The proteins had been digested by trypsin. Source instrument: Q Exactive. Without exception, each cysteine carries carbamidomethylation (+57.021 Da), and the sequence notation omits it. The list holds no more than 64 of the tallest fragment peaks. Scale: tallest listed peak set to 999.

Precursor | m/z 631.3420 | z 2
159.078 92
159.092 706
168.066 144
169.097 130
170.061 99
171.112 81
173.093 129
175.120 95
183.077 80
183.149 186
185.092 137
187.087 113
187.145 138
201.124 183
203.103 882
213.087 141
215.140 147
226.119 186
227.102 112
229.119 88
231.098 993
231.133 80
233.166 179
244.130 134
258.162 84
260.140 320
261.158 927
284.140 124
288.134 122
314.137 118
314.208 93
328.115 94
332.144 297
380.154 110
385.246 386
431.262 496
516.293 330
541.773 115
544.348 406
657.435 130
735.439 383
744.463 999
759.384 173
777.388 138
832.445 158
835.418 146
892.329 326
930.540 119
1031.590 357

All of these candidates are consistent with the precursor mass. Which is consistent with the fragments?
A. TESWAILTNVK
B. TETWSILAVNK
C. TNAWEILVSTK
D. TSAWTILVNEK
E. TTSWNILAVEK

B fits best. Matched b and y ions by option: 3 for A, 10 for B, 0 for C, 0 for D and 1 for E.

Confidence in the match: near certain, 99%
Peak assignments: immonium W (159.092), AV internal (171.112), SI internal (201.124), a2 (203.103), b2-H2O (213.087), b2 (231.098), y2-NH3 (244.130), TW-CO internal (260.140), y2 (261.158), TW internal (288.134), b3-H2O (314.137), SIL internal (314.208), b3 (332.144), SILA internal (385.246), y4 (431.262), y9 2+ (516.293), y5 (544.348), y6 (657.435), y7 (744.463), y8 (930.540), y9 (1031.590)